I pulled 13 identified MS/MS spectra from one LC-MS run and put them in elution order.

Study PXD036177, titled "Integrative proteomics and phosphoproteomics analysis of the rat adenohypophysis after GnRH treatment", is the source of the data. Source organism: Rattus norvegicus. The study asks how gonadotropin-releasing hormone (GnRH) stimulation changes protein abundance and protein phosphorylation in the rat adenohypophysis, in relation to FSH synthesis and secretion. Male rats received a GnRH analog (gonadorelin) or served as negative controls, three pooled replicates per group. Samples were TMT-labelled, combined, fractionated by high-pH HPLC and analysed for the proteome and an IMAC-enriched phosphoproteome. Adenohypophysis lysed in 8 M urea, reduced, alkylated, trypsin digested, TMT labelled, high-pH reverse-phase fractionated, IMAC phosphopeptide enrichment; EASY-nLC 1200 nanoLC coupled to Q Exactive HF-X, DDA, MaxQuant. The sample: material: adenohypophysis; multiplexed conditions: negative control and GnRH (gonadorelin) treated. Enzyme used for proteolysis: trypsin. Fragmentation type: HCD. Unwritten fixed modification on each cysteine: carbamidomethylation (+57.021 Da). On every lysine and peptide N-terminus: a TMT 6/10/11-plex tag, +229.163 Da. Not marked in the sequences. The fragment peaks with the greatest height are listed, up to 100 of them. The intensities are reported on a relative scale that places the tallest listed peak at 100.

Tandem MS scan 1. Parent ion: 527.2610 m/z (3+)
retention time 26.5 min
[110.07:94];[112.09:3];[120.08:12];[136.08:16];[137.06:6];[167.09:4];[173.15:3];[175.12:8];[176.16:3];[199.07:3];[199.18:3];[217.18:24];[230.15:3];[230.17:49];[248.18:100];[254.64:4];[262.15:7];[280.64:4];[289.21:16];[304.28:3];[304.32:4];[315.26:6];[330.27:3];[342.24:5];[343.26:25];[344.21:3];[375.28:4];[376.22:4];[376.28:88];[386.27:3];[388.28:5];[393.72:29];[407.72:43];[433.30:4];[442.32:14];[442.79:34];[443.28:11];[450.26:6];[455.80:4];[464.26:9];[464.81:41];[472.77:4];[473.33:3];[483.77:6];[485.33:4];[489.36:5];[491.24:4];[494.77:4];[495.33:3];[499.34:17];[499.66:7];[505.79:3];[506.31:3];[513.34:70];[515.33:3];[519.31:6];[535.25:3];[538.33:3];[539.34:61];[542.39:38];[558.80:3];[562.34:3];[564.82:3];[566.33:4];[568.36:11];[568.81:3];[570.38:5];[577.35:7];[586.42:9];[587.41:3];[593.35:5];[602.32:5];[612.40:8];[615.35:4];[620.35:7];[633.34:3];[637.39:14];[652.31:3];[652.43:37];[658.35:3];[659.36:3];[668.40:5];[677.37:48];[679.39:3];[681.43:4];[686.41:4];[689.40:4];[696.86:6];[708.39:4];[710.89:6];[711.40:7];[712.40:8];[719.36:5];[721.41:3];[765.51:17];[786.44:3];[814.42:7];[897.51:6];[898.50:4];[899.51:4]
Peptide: NM[Oxidation]CENFYK [good]
Precursor mass error: +2.2 ppm
Source protein: Synaptojanin-1 (Synj1, Q62910)
Protein positions: 519-526
Labelled peaks:
m/z 120.08: Imm-F
m/z 136.08: Imm-Y
m/z 230.17: whole tag
m/z 344.21: b1
m/z 376.28: y1
m/z 491.24: b2
m/z 539.34: y2
m/z 668.40: y3-H2O
m/z 686.41: y3

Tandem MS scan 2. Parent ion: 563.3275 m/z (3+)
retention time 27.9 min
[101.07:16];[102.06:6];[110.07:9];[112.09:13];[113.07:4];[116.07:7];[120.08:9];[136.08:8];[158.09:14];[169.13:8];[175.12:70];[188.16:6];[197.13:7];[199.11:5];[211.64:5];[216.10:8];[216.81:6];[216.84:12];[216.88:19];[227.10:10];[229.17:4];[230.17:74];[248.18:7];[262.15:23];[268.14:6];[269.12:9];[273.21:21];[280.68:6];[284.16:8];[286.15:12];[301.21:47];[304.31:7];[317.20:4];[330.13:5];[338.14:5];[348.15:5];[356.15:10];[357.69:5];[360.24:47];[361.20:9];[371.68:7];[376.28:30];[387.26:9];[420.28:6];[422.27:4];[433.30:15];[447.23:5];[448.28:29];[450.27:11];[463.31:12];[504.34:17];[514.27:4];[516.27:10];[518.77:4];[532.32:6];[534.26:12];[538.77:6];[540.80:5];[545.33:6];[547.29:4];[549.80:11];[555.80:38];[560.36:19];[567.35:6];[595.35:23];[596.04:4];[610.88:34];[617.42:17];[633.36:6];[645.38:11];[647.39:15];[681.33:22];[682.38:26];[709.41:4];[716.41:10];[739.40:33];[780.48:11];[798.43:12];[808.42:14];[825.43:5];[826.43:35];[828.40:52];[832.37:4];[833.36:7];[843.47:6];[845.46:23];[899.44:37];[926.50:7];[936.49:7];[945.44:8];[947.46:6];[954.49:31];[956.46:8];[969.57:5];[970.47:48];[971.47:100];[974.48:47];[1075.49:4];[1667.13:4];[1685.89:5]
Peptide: QSSLAEPVSPSK [good]
Precursor mass error: +2.9 ppm
Labelled peaks:
m/z 101.07: Imm-Q
m/z 102.06: Imm-E
m/z 230.17: whole tag
m/z 280.68: y3++
m/z 376.28: y1
m/z 422.27: y6++
m/z 463.31: y2
m/z 560.36: y3
m/z 645.38: b4
m/z 647.39: y4
m/z 716.41: b5
m/z 845.46: b6

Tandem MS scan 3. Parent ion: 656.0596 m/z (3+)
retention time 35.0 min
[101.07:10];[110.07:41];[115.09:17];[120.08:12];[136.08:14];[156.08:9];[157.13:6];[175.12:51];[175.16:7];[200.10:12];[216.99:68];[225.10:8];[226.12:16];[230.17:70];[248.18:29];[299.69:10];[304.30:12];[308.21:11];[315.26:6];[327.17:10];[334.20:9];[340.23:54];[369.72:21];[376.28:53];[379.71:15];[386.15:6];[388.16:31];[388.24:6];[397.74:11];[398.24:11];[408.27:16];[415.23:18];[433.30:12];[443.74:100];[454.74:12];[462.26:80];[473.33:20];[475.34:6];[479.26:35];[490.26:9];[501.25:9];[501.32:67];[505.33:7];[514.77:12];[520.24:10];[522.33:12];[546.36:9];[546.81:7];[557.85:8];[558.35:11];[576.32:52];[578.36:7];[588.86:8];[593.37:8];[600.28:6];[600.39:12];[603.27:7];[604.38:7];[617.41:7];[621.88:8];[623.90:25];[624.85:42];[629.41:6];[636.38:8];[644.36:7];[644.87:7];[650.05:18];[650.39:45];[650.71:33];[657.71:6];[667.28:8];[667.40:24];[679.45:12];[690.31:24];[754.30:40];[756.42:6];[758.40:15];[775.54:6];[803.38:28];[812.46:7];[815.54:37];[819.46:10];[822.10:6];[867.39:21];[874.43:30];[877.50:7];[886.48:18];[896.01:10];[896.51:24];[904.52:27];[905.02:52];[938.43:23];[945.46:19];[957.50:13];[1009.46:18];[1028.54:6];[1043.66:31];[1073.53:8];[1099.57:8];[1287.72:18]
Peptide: LKDIDEDFKR [firm]
Precursor mass error: +3.4 ppm
Labelled peaks:
m/z 120.08: Imm-F
m/z 175.12: y1
m/z 230.17: whole tag
m/z 315.26: a1
m/z 340.23: y3++
m/z 397.74: y4++
m/z 398.24: y4++ isotope
m/z 408.27: b3++
m/z 462.26: y5++
m/z 522.33: b5++
m/z 576.32: y7++
m/z 644.36: b7++
m/z 650.05: parent-H2O+++
m/z 650.39: parent-NH3+++
m/z 679.45: y3
m/z 812.46: y9++
m/z 815.54: b3
m/z 1043.66: b5
m/z 1287.72: b7

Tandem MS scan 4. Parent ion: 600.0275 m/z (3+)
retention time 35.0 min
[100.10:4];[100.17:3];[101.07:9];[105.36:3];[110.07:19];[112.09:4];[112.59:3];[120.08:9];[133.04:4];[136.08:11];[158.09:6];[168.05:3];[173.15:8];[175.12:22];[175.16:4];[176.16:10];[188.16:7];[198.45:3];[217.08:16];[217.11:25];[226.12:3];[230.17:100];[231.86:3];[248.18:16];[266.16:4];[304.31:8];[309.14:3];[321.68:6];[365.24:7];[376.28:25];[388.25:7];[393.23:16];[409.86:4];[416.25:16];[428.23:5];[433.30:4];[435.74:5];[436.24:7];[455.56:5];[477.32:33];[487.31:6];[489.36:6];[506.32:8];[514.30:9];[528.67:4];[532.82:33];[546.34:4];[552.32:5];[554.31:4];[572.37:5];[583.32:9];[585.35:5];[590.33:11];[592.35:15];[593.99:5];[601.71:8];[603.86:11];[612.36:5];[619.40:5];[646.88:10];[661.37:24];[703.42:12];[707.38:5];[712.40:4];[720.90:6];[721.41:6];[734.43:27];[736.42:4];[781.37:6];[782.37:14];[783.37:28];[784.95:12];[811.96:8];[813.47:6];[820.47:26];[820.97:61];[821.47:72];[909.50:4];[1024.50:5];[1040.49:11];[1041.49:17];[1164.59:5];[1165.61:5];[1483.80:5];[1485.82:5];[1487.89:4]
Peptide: YLLDKDDTK [firm]
Precursor mass error: +6.3 ppm
Source protein: Nuclear receptor coactivator 2 (Ncoa2, Q9WUI9)
Protein positions: 747-755
Labelled peaks:
m/z 136.08: Imm-Y
m/z 230.17: whole tag
m/z 365.24: a1
m/z 376.28: y1
m/z 393.23: b1
m/z 477.32: y2
m/z 506.32: b2
m/z 532.82: y5++
m/z 546.34: b5++
m/z 590.33: y6++
m/z 592.35: y3
m/z 603.86: b6++
m/z 619.40: b3
m/z 646.88: y7++
m/z 661.37: b7++
m/z 703.42: y8++
m/z 707.38: y4
m/z 734.43: b4

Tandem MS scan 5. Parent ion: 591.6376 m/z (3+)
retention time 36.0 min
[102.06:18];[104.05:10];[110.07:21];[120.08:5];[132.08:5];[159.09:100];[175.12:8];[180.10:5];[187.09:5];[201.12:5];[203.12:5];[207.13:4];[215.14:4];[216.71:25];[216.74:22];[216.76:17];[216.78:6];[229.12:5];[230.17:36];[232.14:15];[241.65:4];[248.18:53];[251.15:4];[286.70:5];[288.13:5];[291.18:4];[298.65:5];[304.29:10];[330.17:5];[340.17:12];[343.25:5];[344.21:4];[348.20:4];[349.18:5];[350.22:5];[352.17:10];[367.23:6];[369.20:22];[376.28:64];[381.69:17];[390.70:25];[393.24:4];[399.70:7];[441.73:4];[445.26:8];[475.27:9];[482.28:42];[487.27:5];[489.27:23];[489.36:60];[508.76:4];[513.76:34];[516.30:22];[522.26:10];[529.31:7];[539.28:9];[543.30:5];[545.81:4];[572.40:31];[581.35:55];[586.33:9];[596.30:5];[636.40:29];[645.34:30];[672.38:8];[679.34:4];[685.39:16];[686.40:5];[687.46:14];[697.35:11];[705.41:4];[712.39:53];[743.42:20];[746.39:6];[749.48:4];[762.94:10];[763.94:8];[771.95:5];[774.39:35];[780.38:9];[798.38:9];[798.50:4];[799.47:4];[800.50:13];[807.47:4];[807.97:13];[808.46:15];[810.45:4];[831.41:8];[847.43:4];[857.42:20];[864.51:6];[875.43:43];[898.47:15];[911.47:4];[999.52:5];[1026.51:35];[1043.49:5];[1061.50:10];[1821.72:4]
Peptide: NTAEETWMVIHGR [firm]
Precursor mass error: +1.8 ppm
Source protein: Cytochrome b5 type B (Cyb5b, P04166)
Protein positions: 32-44
Labelled peaks:
m/z 102.06: Imm-E
m/z 104.05: Imm-M
m/z 110.07: Imm-H
m/z 159.09: Imm-W
m/z 175.12: y1
m/z 230.17: whole tag
m/z 232.14: y2
m/z 241.65: y4++
m/z 291.18: y5++
m/z 344.21: b1
m/z 350.22: int VIH
m/z 352.17: y3-NH3
m/z 369.20: y3
m/z 445.26: b2
m/z 482.28: y4
m/z 516.30: b3
m/z 581.35: y5
m/z 645.34: b4
m/z 712.39: y6
m/z 746.39: a5
m/z 774.39: b5
m/z 857.42: b6-H2O
m/z 875.43: b6
m/z 898.47: y7
m/z 999.52: y8
m/z 1061.50: b7

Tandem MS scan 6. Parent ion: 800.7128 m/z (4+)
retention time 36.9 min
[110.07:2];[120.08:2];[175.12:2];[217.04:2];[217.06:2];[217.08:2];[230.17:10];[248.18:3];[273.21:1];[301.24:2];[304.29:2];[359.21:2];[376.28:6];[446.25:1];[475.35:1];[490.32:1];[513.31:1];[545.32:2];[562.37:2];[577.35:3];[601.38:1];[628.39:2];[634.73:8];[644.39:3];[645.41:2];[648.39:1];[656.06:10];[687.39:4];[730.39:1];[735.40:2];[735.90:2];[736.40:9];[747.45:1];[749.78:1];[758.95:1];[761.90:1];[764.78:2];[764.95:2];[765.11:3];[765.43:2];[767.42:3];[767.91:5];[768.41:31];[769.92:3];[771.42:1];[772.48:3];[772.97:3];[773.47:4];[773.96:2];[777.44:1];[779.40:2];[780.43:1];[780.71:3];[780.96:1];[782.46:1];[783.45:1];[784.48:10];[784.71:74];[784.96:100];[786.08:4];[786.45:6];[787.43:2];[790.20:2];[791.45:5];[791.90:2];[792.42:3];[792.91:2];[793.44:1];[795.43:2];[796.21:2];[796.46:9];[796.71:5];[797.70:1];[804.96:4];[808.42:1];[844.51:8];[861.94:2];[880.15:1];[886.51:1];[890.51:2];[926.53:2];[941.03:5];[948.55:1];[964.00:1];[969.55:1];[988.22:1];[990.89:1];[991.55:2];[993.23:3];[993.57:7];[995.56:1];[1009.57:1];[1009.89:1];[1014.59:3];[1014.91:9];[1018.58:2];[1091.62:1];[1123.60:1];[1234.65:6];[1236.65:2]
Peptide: ESVVFVQTDKPM[Oxidation]YKPGQSVK [firm]
Precursor mass error: +2.7 ppm
Labelled peaks:
m/z 120.08: Imm-F
m/z 230.17: whole tag
m/z 359.21: b1
m/z 376.28: y1
m/z 446.25: b2
m/z 475.35: y2
m/z 545.32: b3
m/z 562.37: y3
m/z 601.38: y7++
m/z 644.39: b4
m/z 656.06: y11+++
m/z 747.45: y5
m/z 784.71: parent-CH4SO++++
m/z 784.96: parent-CH4SO++++ isotope
m/z 791.45: b5
m/z 796.21: parent-H2O++++
m/z 796.46: b10++
m/z 804.96: y10++
m/z 844.51: y6
m/z 880.15: b17+++
m/z 890.51: b6
m/z 1018.58: b7
m/z 1091.62: y13++
m/z 1234.65: b9

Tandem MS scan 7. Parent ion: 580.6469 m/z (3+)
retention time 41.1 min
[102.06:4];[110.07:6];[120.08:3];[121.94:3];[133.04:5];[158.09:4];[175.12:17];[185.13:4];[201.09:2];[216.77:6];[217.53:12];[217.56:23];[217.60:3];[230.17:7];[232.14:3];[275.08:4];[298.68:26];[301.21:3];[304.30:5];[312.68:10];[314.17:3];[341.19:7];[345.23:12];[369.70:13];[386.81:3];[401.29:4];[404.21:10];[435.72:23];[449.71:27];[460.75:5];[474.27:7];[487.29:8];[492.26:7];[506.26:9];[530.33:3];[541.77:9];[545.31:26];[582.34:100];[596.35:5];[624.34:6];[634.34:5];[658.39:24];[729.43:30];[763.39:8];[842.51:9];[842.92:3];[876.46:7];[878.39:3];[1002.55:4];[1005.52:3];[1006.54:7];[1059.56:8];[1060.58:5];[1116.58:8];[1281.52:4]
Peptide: AWHGGCLALAELGR [firm]
Precursor mass error: +2.8 ppm
Labelled peaks:
m/z 102.06: Imm-E
m/z 110.07: Imm-H
m/z 133.04: Imm-C(cam)
m/z 158.09: y1-NH3
m/z 175.12: y1
m/z 185.13: int LA
m/z 201.09: int AE
m/z 230.17: whole tag
m/z 232.14: y2
m/z 275.08: int GGC
m/z 301.21: b1
m/z 312.68: b3++
m/z 314.17: int LAE
m/z 341.19: b4++
m/z 345.23: y3
m/z 369.70: b5++
m/z 449.71: b6++
m/z 474.27: y4
m/z 487.29: b2
m/z 506.26: b7++
m/z 541.77: b8++
m/z 545.31: y5
m/z 596.35: a3
m/z 624.34: b3
m/z 658.39: y6
m/z 729.43: y7
m/z 842.51: y8
m/z 1002.55: y9
m/z 1059.56: y10
m/z 1116.58: y11

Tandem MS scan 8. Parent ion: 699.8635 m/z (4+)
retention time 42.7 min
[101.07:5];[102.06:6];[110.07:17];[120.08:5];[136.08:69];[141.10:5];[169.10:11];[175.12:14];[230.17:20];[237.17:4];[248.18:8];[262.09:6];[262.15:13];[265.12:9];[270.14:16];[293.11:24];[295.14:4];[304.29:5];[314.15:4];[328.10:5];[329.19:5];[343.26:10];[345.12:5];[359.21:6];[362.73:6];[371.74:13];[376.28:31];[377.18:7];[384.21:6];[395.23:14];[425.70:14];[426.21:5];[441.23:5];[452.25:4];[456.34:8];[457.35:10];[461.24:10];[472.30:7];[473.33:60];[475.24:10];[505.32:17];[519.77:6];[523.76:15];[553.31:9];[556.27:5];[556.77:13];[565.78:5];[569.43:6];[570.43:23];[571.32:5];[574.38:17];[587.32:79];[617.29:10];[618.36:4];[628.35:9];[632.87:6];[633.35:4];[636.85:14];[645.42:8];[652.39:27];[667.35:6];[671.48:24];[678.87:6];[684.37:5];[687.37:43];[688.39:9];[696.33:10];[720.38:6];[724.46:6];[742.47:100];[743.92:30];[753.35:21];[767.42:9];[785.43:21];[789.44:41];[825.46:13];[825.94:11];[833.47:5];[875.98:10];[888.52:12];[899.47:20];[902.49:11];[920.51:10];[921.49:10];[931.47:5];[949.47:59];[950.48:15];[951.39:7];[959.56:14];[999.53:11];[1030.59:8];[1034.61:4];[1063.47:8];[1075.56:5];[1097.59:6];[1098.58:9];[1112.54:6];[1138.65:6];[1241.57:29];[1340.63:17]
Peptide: ELDPTNM[Oxidation]TYITNQAAVHFEK [firm]
Precursor mass error: +1.5 ppm
Source protein: Stress-induced-phosphoprotein 1 (Stip1, O35814)
Protein positions: 253-272
Labelled peaks:
m/z 101.07: Imm-Q
m/z 102.06: Imm-E
m/z 110.07: Imm-H
m/z 120.08: Imm-F
m/z 136.08: Imm-Y
m/z 230.17: whole tag
m/z 314.15: int NQA
m/z 359.21: b1
m/z 376.28: y1
m/z 395.23: y4++
m/z 472.30: b2
m/z 505.32: y2
m/z 571.32: y8-NH3++
m/z 587.32: b3
m/z 628.35: y9-NH3++
m/z 636.85: y9++
m/z 652.39: y3
m/z 678.87: y10-NH3++
m/z 684.37: b4
m/z 687.37: y10++
m/z 743.92: y11++
m/z 767.42: b5-H2O
m/z 785.43: b5
m/z 789.44: y4
m/z 825.46: y12++
m/z 875.98: y13++
m/z 888.52: y5
m/z 899.47: b6
m/z 959.56: y6
m/z 1030.59: y7

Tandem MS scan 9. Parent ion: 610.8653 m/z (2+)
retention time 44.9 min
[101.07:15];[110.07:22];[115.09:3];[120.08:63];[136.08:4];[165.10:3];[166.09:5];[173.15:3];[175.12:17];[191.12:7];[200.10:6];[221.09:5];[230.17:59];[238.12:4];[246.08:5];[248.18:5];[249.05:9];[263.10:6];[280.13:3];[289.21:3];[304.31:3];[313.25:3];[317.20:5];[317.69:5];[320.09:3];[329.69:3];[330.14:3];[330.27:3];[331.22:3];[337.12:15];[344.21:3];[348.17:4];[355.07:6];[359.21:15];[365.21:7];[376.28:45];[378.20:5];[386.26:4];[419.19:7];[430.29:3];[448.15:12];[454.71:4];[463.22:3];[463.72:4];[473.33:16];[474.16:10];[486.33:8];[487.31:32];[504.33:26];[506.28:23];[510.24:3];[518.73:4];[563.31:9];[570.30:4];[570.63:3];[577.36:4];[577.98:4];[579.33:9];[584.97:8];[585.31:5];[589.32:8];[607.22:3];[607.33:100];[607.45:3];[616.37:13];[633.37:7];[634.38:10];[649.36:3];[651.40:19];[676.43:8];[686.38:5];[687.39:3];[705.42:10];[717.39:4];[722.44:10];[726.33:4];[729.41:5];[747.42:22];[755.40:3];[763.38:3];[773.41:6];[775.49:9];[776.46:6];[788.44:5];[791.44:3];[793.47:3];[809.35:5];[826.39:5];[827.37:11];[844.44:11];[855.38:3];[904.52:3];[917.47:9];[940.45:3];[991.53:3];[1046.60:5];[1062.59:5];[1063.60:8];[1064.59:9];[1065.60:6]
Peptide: SLFVVVGDR [good]
Precursor mass error: +2.7 ppm
Labelled peaks:
m/z 120.08: Imm-F
m/z 175.12: y1
m/z 230.17: whole tag
m/z 289.21: a1
m/z 317.20: b1
m/z 330.14: y3-NH3
m/z 430.29: b2
m/z 577.36: b3
m/z 676.43: b4
m/z 775.49: b5
m/z 791.44: y7
m/z 904.52: y8
m/z 1046.60: b8

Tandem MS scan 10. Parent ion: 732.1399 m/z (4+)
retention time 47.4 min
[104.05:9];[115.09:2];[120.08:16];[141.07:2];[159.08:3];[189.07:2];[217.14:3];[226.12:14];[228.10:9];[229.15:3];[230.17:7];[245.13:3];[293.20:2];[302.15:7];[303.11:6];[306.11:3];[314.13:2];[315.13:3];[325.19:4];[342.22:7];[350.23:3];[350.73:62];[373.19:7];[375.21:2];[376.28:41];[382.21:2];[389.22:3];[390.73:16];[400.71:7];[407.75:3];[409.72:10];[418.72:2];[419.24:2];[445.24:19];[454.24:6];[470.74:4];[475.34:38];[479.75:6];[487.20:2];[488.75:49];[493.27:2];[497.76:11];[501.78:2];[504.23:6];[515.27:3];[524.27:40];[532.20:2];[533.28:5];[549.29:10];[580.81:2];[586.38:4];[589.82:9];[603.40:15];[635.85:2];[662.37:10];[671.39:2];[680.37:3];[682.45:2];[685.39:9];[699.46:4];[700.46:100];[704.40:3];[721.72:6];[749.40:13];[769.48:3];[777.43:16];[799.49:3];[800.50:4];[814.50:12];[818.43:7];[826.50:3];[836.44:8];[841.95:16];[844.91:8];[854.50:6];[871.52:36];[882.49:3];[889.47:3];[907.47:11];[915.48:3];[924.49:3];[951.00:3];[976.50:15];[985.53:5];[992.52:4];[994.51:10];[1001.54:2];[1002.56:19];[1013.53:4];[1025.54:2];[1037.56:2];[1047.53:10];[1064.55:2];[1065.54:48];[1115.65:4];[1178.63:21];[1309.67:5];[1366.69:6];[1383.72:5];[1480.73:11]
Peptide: ETVTQRPGATVPTDFATFPSSAFLR [good]
Precursor mass error: +2.4 ppm
Labelled peaks:
m/z 120.08: Imm-F
m/z 230.17: whole tag
m/z 389.22: y7++
m/z 454.24: y8-NH3++
m/z 635.85: b10++
m/z 680.37: y6
m/z 685.39: b11++
m/z 777.43: y7
m/z 841.95: b14++
m/z 907.47: y8-NH3
m/z 915.48: b15++
m/z 924.49: y8
m/z 951.00: b16++
m/z 992.52: b17-H2O++
m/z 1025.54: y9

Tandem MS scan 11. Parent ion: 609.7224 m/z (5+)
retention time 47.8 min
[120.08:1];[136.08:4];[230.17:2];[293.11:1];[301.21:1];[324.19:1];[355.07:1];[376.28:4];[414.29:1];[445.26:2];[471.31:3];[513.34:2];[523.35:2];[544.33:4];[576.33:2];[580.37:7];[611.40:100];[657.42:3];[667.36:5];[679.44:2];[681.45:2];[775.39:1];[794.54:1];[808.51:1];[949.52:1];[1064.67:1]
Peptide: TNVLYELAQYASEPSEQEHLHK [good]
Precursor mass error: +3.3 ppm
Source protein: NADPH--cytochrome P450 reductase (Por, P00388)
Protein positions: 383-404
Labelled peaks:
m/z 136.08: Imm-Y
m/z 230.17: whole tag
m/z 376.28: y1
m/z 513.34: y2
m/z 544.33: b3
m/z 657.42: b4
m/z 667.36: y9++
m/z 775.39: y11++
m/z 949.52: b6

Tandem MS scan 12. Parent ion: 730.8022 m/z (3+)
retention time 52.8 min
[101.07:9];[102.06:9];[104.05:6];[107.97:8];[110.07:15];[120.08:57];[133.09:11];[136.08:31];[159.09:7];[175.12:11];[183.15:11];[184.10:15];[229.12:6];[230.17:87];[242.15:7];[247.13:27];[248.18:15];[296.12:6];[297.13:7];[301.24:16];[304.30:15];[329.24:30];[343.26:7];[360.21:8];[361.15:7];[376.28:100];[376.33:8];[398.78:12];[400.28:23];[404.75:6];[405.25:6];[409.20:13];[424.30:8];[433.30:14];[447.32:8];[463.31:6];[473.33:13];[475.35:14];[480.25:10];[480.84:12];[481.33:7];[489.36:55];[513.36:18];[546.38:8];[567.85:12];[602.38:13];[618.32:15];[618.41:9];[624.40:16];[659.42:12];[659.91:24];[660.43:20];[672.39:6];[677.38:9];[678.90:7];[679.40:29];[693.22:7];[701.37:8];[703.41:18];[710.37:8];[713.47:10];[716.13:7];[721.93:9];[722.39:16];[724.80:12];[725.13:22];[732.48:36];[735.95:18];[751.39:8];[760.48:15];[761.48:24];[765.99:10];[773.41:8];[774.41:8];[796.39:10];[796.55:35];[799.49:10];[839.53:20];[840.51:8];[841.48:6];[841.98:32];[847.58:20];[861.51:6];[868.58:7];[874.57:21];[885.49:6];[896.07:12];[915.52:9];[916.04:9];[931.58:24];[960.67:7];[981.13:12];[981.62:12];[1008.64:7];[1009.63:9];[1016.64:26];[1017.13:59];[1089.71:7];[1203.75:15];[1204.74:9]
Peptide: VAIFTLINEINKK [firm]
Precursor mass error: +4.2 ppm
Source protein: Tripartite motif-containing 33 (Trim33, A0ABK0M0K4)
Protein positions: 382-394
Labelled peaks:
m/z 102.06: Imm-E
m/z 120.08: Imm-F
m/z 230.17: whole tag
m/z 301.24: a1
m/z 329.24: b1
m/z 376.28: y1
m/z 400.28: b2
m/z 424.30: y3++
m/z 480.84: y4++
m/z 513.36: b3
m/z 602.38: y6++
m/z 660.43: b4
m/z 724.80: parent-H2O+++
m/z 725.13: parent-NH3+++
m/z 761.48: b5
m/z 765.99: y9++
m/z 839.53: y10++
m/z 847.58: y3
m/z 874.57: b6
m/z 896.07: y11++
m/z 931.58: y12++
m/z 960.67: y4
m/z 1089.71: y5
m/z 1203.75: y6

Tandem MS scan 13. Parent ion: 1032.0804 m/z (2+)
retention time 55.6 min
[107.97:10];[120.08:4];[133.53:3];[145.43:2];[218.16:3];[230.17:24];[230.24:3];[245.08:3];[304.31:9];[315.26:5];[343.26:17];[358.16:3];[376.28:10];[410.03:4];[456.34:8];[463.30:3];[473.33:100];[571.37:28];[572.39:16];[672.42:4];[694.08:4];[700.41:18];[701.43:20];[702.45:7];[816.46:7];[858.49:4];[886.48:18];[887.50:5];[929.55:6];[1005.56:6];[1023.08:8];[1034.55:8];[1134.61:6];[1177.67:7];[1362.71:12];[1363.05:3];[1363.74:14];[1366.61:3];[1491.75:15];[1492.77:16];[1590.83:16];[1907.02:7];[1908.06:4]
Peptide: LLDEWFTLDEVPK [firm]
Precursor mass error: +3.4 ppm
Labelled peaks:
m/z 120.08: Imm-F
m/z 230.17: whole tag
m/z 315.26: a1
m/z 343.26: b1
m/z 358.16: int LDE
m/z 376.28: y1
m/z 456.34: b2
m/z 473.33: y2
m/z 571.37: b3
m/z 572.39: y3
m/z 700.41: b4
m/z 701.43: y4
m/z 816.46: y5
m/z 886.48: b5
m/z 929.55: y6
m/z 1023.08: parent-H2O++
m/z 1134.61: b7
m/z 1177.67: y8
m/z 1362.71: b9
m/z 1363.74: y9
m/z 1491.75: b10
m/z 1492.77: y10
m/z 1590.83: b11